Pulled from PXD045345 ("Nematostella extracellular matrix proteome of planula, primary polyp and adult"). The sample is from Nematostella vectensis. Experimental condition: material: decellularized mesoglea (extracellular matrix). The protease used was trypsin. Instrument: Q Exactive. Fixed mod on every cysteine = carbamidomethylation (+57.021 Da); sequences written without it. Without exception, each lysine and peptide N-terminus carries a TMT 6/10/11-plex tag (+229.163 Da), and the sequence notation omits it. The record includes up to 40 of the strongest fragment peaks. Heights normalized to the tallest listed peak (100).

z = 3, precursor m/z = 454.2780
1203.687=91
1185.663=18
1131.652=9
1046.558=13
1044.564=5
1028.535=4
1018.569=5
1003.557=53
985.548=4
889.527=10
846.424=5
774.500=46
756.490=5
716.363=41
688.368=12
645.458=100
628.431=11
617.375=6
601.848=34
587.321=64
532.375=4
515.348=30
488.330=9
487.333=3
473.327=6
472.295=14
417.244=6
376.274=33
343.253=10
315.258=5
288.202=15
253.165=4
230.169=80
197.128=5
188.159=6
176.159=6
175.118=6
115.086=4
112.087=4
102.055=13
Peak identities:
376.27 → y1 +K
532.38 → y2 +R
645.46 → y3 +I
774.50 → y4 +E
889.53 → y5 +D
1018.57 → y6 +E
343.25 → b1 +L
472.30 → b2 +E
587.32 → b3 +D
716.36 → b4 +E
985.55 → b6 +IR
515.35 → y2-NH3
628.43 → y3-NH3
756.49 → y4-H2O
315.26 → a1
688.37 → a4
102.06 → imm(E)
112.09 → imm(R-NH3)
230.17 → cleaved tag
Top candidate: LEDEIRK
Confidence in the match: 0.99
Mods: only the fixed ones | Calculated monoisotopic mass: 1359.8128 Da | Precursor mass error: -0.4 ppm | Matched intensity: 62% | Cleavages seen: 6 of 6 | Source protein: Pre-mRNA-processing factor 39 (NEMVEDRAFT_v1g11203, A7SSQ6) | Location: 228-234 | Residues the ladder does not order: none